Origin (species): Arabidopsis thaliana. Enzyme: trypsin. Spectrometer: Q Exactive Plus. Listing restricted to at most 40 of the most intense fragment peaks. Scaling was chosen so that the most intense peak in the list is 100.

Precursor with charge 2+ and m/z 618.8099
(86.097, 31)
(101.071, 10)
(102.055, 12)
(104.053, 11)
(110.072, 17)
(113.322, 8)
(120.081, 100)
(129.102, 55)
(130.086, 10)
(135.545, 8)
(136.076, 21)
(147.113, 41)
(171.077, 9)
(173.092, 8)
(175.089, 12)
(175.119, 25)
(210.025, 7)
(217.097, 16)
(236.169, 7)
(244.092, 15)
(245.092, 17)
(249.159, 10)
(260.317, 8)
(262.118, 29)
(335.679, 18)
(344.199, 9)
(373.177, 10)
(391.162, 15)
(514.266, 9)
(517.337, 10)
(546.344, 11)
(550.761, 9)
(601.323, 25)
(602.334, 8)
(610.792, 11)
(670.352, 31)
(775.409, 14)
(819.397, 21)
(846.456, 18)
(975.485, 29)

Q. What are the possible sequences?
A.
  FNEAEEELKK | very strong

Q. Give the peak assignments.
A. y1+ (147.113); y4+ (517.337); y6+ (775.409); y7+ (846.456); y8+ (975.485); b2+ (262.118); b3+ (391.162); y1-H2O+ (129.102); y1-NH3+ (130.086); b2-NH3+ (245.092); int NE (244.092); immonium L/I (86.097); immonium E (102.055); immonium F (120.081)